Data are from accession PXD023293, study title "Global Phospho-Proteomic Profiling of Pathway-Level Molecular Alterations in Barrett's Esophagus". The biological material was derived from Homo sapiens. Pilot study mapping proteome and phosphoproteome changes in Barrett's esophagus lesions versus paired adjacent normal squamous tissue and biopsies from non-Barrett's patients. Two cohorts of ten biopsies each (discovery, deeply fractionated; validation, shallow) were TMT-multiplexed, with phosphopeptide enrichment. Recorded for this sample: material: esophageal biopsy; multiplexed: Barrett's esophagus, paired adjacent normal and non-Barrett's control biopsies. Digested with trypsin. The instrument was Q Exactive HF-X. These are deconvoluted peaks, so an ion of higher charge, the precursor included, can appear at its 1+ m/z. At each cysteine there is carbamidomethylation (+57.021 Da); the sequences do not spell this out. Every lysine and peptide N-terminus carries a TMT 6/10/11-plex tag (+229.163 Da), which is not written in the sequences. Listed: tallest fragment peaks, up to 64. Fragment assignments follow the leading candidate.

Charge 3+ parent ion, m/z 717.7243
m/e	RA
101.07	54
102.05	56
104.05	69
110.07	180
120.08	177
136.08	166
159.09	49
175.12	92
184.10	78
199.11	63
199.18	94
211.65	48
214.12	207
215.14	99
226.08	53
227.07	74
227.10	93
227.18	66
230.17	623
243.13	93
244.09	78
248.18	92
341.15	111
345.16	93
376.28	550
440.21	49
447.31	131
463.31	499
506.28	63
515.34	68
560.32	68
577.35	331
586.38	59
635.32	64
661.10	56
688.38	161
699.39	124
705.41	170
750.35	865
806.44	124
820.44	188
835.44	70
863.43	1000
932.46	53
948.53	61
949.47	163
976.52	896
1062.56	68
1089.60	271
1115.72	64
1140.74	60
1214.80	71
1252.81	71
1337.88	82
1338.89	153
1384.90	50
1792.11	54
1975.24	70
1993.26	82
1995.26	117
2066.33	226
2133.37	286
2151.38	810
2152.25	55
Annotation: y1 +K (376.28), y2 +S (463.31), y3 +N (577.35), y4 +Q (705.41), y5 +D (820.44), y6 +E (949.47), y7 +L (1062.56), b2 +FE (506.28), b3 +E (635.32), b4 +D (750.35), b5 +L (863.43), b6 +L (976.52), b7 +L (1089.60), y3-17 (560.32), y4-17 (688.38), y6-17 (932.46), a5 (835.44), a6 (948.53), internal LL-28 (199.18), internal LE-28 (215.14), internal LL (227.18), internal LE (243.13), internal DQ (244.09), Imm-Q (101.07), Imm-E (102.05), Imm-F (120.08), intact tag (230.17)
Peptide: FEEDLLLLEDQNSK
Match confidence: 99%
Formula: C90[13C]8H157N19[15N]2O32 | Monoisotopic mass: 2150.1513 Da | Backbone bonds with an ion: 12 of 13 | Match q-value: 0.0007 | Protein: Myosin-14 (MYH14, Q7Z406) | Species: Homo sapiens | Residues the ladder does not order: F1-E2